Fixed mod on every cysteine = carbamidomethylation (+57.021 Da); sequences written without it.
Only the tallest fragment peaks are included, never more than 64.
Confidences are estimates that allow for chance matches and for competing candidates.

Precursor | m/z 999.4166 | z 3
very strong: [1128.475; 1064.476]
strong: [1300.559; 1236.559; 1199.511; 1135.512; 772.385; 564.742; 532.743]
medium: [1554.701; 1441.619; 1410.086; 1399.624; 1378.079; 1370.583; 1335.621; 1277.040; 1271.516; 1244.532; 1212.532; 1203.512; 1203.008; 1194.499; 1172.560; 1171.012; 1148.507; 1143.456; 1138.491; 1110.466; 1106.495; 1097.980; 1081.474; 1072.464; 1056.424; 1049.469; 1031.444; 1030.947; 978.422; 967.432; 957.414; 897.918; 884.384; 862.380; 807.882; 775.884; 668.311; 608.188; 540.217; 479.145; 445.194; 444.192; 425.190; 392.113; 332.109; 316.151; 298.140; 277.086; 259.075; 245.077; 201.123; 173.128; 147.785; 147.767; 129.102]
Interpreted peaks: 425.190 y3 +MM(ox)K, 540.217 y4 +D, 668.311 y5 +K, 884.384 y7 +TD, 1128.475 y9 +PM(ox), 564.742 y9(2+), 1199.511 y10 +A, 1300.559 y11 +T, 1399.624 y12 +V, 807.882 y14(2+) +SK, 1030.947 y18(2+), 1081.474 y19(2+) +T, 1138.491 y20(2+) +N, 1203.008 y21(2+) +E, 201.123 b2 +IS, 316.151 b3 +D, 445.194 b4 +E, 129.102 y1-18, 967.432 y8-64, 1064.476 y9-64, 1110.466 y9-18, 532.743 y9-64(2+), 1135.512 y10-64, 1236.559 y11-64, 1335.621 y12-64, 775.884 y14-64(2+), 978.422 y17-18(2+), 1049.469 y19-64(2+), 1072.464 y19-18(2+), 1106.495 y20-64(2+), 1171.012 y21-64(2+), 1194.499 y21-17(2+), 298.140 b3-18, 173.128 a2, 332.109 int. SDE, 392.113 int. DEM(ox), 479.145 int. SDEM(ox), 1031.444 y18(2+) 13C, 1203.512 y21(2+) 13C
Top hit: ISDEM(ox)ENTSDEDSKVTAPM(ox)TDKDMM(ox)K
Chance of being right: 55%
Lower-ranked matches: ISDEM(ox)ENTSDEDSKVTAPM(ox)TDKDM(ox)MK, probability 40%
The peaks do not settle the modification site.
Observed mass: 2995.228 Da

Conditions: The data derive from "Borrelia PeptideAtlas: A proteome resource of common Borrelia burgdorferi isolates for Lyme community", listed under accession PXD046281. Derived from Borreliella burgdorferi. Recorded for this sample: run type: fraction series; strain: B31-5A4; extract: total proteome, high pH reversed-phase fractionation; fraction: fraction 6.